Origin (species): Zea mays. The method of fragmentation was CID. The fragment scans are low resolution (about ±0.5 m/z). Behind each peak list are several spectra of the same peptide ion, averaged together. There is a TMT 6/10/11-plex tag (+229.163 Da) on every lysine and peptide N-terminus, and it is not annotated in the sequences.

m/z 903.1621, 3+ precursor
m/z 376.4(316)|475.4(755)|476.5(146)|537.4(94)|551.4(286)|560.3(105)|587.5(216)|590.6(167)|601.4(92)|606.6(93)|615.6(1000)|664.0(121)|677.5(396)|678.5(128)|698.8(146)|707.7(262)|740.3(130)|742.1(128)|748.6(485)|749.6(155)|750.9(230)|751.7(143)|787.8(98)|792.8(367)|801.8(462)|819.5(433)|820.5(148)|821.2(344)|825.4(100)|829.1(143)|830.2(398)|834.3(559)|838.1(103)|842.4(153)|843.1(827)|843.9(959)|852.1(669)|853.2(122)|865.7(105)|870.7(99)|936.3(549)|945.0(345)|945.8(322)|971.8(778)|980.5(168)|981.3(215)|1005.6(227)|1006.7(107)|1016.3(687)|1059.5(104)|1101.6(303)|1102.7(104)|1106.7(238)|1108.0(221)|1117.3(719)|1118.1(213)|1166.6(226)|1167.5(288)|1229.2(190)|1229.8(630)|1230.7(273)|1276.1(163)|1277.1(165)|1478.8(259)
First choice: KGPSSGEQPSSTTVSAASDVK
ID confidence: 0.99
Could also be: n/a
Modifications: only the fixed ones
Formula: C106[13C]12H198N27[15N]3O41
Monoisotopic mass: 2706.4644 Da
Backbone bonds with an ion: 14 of 20
Assigned peaks: y1 = 376.4, y2 = 475.4, y2 M+1 = 476.5, b7++ = 551.4, b1 = 587.5, y3 = 590.6, b8++ = 615.6, b9++ = 664.0, y4 = 677.5, y4 M+1 = 678.5, b10++ = 707.7, y13++ = 740.3, b11-H2O++ = 742.1, y5 = 748.6, y5 M+1 = 749.6, b11++ = 750.9, b12++ = 801.8, y6 = 819.5, y6 M+1 = 820.5, b13-H2O++ = 843.1, b13++ = 852.1, b15-H2O++ = 936.3, b15++ = 945.0, b16-H2O++ = 971.8, b16++ = 980.5, y8 = 1005.6, y8 M+1 = 1006.7, b17++ = 1016.3, b18++ = 1059.5, b7 = 1101.6, b7 M+1 = 1102.7, y9 = 1106.7, b19++ = 1117.3, b20++ = 1166.6, b8 = 1229.8, b8 M+1 = 1230.7, y13 = 1478.8